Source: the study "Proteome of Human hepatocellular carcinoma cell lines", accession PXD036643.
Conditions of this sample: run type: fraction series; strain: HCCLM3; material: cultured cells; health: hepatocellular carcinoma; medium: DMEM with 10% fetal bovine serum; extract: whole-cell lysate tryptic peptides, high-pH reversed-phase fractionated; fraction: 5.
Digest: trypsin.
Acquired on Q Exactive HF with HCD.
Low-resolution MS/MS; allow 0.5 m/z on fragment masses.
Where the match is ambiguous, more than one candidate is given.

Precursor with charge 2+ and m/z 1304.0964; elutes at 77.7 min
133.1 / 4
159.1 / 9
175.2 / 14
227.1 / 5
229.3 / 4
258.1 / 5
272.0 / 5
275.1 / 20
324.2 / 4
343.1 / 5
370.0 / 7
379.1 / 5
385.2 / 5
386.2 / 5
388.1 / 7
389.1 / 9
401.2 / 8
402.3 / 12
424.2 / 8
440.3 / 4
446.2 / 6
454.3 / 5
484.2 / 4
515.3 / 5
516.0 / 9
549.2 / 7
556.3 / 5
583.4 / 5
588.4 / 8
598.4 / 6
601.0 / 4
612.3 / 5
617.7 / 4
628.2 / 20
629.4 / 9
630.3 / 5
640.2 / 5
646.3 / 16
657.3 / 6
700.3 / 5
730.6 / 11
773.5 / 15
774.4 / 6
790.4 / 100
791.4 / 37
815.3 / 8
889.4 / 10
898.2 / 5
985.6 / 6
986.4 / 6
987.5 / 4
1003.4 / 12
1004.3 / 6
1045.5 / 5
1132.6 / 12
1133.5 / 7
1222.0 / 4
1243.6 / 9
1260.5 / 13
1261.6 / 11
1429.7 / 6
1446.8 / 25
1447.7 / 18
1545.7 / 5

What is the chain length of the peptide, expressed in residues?
Number of residues: 22.

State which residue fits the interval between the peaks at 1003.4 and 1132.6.
Gap 129.2: glutamate (E), residue mass 129.0.

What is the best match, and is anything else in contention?
EEC[Carbamidomethyl]NLWTEVWQENVPGSFGGIR (confidence 0.99)

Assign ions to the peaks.
159.1 → W immonium
175.2 → y1
385.2 → y4-NH3
401.2 → b3-H2O
402.3 → y4
515.3 → b4-H2O
516.0 → b4-NH3
549.2 → y5
628.2 → b5-H2O
646.3 → b5
773.5 → y14^2+ or y8-NH3
790.4 → y8
791.4 → y8 13C
815.3 → b6-NH3
889.4 → y9
985.6 → y10-H2O
986.4 → y10-NH3
987.5 → y10-NH3 13C
1003.4 → y10
1004.3 → y10 13C
1045.5 → b8-NH3
1132.6 → y11
1243.6 → y12-NH3
1260.5 → y12
1261.6 → y12 13C
1429.7 → y13-NH3
1446.8 → y13
1447.7 → y13 13C
1545.7 → y14